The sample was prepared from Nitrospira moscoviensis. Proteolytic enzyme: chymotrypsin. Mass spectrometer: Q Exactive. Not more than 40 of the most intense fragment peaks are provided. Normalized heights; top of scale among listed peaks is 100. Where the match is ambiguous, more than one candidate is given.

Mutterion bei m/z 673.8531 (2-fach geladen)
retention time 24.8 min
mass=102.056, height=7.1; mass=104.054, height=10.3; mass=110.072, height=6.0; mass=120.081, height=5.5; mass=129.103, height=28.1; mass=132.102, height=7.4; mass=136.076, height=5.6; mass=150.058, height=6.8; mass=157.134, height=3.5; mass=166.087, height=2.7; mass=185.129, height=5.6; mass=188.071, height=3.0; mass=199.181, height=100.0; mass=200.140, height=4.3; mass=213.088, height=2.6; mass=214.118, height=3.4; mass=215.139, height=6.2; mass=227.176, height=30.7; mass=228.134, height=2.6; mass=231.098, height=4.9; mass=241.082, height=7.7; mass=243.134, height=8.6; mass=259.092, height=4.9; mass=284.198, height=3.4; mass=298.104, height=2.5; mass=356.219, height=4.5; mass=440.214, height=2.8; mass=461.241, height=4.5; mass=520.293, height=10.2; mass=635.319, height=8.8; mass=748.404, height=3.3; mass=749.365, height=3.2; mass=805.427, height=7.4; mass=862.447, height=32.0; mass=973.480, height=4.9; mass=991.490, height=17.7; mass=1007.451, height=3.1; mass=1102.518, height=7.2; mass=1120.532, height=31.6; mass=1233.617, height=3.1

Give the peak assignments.
  132.102 y(1)
  520.293 y(4)
  635.319 y(5)
  748.404 y(6)
  805.427 y(7)
  862.447 y(8)
  991.490 y(9)
  1120.532 y(10)
  1233.617 y(11)
  227.176 b(2)
  356.219 b(3)
  973.480 y(9)-18
  1102.518 y(10)-18
  199.181 a(2)
  215.139 internal IE-28
  228.134 internal GGI
  231.098 internal EE-28
  241.082 internal EE-18
  243.134 internal IE
  259.092 internal EE
  102.056 imm. E
  104.054 imm. M

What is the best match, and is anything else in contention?
LIEEGGIDRTMI (99%)